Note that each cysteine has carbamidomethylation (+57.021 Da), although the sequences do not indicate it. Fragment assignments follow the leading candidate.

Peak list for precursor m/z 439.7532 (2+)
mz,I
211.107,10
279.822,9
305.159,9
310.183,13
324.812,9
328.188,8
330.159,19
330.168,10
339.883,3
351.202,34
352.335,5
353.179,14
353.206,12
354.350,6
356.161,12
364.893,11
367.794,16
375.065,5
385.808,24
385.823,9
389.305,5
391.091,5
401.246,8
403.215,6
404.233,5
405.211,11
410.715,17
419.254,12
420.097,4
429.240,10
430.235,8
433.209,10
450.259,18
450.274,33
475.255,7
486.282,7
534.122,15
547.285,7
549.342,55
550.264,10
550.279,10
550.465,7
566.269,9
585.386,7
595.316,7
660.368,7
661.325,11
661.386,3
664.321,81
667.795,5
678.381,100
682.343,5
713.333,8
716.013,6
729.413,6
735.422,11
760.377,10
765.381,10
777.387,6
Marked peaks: 351.202 is y3 | 450.274 is y4 | 549.342 is y5 | 678.381 is y6 | 330.168 is b3 | 429.240 is b4 | 660.368 is y6-H2O | 328.188 is int EVV | 475.255 is int EVVF
Assignment: SIEVVFGK, probability 0.98
Modified residues: none; Elemental formula: C41H67N9O12; Monoisotopic mass: 877.4909 Da; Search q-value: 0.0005; From protein: Lipoprotein (CCNA_01344, A0A0H3C7V0); Protein positions: 145-152; Organism: Caulobacter vibrioides; Observed mass: 877.492 Da; Order taken from the database: S1-I2, F6-K8

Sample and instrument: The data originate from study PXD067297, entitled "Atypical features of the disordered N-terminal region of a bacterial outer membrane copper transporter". The sample analysed here came from Caulobacter vibrioides NA1000. Recorded for this sample: strain: NA1000; medium: PYE. Digestion was done with trypsin. Instrument for these spectra: timsTOF Pro.